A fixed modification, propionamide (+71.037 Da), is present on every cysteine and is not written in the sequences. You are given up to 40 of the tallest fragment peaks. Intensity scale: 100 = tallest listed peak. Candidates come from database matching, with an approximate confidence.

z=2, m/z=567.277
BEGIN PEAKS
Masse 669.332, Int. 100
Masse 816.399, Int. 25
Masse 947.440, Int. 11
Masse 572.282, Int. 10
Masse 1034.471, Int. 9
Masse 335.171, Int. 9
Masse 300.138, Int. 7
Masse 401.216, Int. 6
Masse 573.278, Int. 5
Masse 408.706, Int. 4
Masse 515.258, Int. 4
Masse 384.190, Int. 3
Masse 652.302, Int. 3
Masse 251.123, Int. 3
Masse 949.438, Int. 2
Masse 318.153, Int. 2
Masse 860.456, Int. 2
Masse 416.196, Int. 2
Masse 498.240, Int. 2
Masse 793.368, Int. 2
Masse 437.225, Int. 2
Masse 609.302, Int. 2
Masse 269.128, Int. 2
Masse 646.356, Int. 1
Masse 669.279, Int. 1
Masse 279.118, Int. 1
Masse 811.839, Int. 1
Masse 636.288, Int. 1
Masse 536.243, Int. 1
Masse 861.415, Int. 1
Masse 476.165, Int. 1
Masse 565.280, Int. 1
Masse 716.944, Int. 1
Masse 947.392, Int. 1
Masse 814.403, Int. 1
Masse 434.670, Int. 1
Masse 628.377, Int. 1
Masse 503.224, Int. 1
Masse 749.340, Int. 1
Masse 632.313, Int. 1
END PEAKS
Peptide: VSMFPGNPER [near certain]
Modified residues: none
Chemical formula: C49H76N14O15S
Calculated monoisotopic mass: 1132.5335 Da
Share of listed intensity explained: 85%
Backbone bonds with an ion: 7 of 9
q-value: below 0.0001
Order not fixed by the main ion series: P8-R10
Assignments: 251.12 = internal-MF-CO; 279.12 = internal-MF; 300.14 = b3-H2O; 318.15 = b3; 335.17 = y6(2+); 384.19 = y3-NH3; 401.22 = y3; 408.71 = y7(2+); 416.20 = internal-FPGN; 498.24 = y4-NH3; 515.26 = y4; 572.28 = y5; 652.30 = y6-NH3; 669.33 = y6; 816.40 = y7; 947.44 = y8; 1034.47 = y9

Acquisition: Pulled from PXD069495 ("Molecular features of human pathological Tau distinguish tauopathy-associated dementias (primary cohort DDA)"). The sample originates from Homo sapiens. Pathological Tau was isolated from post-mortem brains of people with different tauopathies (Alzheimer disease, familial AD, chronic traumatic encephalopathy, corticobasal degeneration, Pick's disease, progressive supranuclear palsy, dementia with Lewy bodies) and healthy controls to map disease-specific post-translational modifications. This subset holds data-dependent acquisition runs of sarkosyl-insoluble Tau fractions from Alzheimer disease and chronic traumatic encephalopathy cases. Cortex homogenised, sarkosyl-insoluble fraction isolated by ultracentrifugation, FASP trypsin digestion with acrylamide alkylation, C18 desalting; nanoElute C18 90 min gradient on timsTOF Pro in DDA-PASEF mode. The sample: material: cerebral cortex; clinical group: Alzheimer disease; extract: sarkosyl-insoluble fraction. The proteins were cleaved with trypsin. The instrument used was timsTOF Pro.